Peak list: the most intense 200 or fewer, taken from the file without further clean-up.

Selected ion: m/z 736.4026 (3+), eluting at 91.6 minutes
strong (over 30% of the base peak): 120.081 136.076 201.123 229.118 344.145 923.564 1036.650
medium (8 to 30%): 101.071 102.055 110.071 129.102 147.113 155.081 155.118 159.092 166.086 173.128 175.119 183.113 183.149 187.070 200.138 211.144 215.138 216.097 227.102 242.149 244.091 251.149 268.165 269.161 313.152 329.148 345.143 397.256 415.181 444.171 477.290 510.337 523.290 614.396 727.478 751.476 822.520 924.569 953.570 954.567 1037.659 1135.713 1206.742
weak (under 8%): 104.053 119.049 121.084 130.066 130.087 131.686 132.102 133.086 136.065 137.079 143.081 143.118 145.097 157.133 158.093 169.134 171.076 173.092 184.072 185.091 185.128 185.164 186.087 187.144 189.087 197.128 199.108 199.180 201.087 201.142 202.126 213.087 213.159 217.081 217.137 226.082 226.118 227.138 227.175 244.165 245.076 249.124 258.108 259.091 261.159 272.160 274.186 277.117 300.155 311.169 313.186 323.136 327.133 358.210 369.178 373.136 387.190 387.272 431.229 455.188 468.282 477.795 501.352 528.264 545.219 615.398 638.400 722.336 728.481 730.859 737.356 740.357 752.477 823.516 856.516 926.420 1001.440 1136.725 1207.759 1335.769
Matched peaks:
201.123	a2
344.145	b3
923.564	y8
1036.650	y9
229.118	b2
129.102	y1-H2O
110.071	immonium H
415.181	b4
822.520	y7
1037.659	y9+i
397.256	y3
924.569	y8+i
1135.713	y10
147.113	y1
102.055	immonium E
101.071	immonium Q
1206.742	y11
751.476	y6
510.337	y4
444.171	int. NEEA
130.087	y1-NH3
823.516	y7+i
300.155	int. LDA
638.400	y5
1136.725	y10+i
202.126	a2+i
1001.440	b9
373.136	int. NEE
752.477	y6+i
528.264	b5
313.186	int. ALQ
Interpretation: N[Deamidated]LDALTNEEAVLTALQLHLK, probability 98%
Chemical formula: C97H163N25O33; Calculated monoisotopic mass: 2206.1845 Da; Precursor error: +0.7 ppm; Matched intensity: 39%; Backbone bonds with an ion: 14 of 19; Observed mass: 2206.186 Da; Order taken from the database: N1-L2, T6-E9, H18-L19

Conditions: Species sampled: Drosophila melanogaster. Digestion: trypsin. Acquisition details: instrument Q Exactive, fragmentation HCD.